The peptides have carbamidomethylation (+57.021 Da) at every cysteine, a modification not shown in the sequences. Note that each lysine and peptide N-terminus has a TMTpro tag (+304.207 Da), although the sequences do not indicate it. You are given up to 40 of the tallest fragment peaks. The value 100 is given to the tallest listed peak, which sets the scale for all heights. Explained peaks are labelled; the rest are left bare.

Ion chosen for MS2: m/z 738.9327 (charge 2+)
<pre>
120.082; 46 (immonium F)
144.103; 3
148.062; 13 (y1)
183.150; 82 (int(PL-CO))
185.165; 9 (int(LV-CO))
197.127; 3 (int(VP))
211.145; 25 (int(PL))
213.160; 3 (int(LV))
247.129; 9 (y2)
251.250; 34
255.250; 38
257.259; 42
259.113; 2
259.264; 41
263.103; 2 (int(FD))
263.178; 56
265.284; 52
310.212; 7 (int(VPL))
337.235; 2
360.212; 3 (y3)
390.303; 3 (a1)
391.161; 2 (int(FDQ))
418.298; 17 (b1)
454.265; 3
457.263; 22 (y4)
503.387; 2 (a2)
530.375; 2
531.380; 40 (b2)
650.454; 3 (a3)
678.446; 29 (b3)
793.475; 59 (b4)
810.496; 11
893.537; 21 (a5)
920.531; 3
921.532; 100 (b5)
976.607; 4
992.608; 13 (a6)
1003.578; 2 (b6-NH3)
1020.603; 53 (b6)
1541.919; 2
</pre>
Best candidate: LLFDQVPLVE
Est. probability: 99%
Modifications: only the fixed ones | Calculated monoisotopic mass: 1475.8560 Da | Mass error: -3.5 ppm | Explained intensity: 66% | Bonds covered: 9 of 9 | Neutral mass: 1475.851 Da | Specificity: one end was not made by the enzyme | Order not fixed by the main ion series: none

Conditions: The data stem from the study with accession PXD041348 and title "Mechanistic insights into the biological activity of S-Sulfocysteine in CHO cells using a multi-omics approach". The biological source of the sample is Cricetulus griseus. Sample details: run type: fraction series; strain: CHO-K1 GS; material: cells; extract: tryptic peptides, high pH reversed-phase fraction; fraction: fraction 3. The protein sample was treated with trypsin for digestion. Recorded on timsTOF Pro.